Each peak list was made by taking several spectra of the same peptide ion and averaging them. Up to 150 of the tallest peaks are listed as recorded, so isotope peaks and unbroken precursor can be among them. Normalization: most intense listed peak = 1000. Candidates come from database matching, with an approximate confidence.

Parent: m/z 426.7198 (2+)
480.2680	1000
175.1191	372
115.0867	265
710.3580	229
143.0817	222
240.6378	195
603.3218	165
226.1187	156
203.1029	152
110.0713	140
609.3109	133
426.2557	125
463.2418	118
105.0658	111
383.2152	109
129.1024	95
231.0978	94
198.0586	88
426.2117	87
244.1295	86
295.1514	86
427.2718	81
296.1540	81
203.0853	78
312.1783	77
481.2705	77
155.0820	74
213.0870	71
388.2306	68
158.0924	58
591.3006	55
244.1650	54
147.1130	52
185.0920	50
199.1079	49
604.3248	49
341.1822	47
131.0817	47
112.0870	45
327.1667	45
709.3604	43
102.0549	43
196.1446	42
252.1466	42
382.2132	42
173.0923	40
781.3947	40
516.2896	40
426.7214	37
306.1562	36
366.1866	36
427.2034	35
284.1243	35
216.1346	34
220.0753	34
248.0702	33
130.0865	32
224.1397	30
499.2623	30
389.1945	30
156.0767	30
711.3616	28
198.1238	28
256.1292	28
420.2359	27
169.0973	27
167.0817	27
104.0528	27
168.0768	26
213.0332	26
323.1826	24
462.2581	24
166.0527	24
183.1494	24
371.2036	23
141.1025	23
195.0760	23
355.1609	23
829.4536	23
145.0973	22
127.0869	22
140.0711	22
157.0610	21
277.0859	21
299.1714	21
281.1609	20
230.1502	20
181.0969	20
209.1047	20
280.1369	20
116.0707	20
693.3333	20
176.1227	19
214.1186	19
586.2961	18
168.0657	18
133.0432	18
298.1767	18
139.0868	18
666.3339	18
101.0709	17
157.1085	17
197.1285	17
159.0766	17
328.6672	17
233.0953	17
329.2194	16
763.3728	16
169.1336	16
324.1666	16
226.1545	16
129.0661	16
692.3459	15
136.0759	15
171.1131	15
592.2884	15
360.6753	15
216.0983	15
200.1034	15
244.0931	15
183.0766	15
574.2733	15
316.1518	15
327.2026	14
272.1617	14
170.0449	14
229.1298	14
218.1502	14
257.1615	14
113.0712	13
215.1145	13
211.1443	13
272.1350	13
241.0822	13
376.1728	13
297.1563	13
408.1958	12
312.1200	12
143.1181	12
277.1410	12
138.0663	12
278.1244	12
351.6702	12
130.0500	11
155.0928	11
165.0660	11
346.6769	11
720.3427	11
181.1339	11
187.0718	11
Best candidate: AATEPAHR (99%)
Modifications: none
Calculated monoisotopic mass: 851.4250 Da
Species: Escherichia coli
Assignments:
102.05  imm E
110.07  imm H
112.09  imm R-NH3
115.09  a2
141.10  int(PA-CO)
143.08  b2
145.10  int(AT-CO)
155.08  int(AT-H2O)
157.11  y1-H2O
158.09  y1-NH3
169.10  int(PA)
173.09  int(AT)
175.12  y1
176.12  y1 iso1
203.10  int(TE-CO)
209.10  int(AH)
213.09  int(TE-H2O)
216.13  a3
226.12  b3-H2O
231.10  int(TE)
240.64  y4++
244.13  b3
295.15  y2-NH3
306.16  int(PAH)
312.18  y2
346.68  y6-H2O++
355.16  b4-H2O
366.19  y3-NH3
383.22  y3
426.72  precursor++
462.26  y4-H2O
463.24  y4-NH3
480.27  y4
481.27  y4 iso1
591.30  y5-H2O
592.29  y5-NH3
609.31  y5
692.35  y6-H2O
693.33  y6-NH3
710.36  y6
711.36  y6 iso1
781.39  y7

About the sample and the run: Origin (species): Escherichia coli. Fragmented by HCD.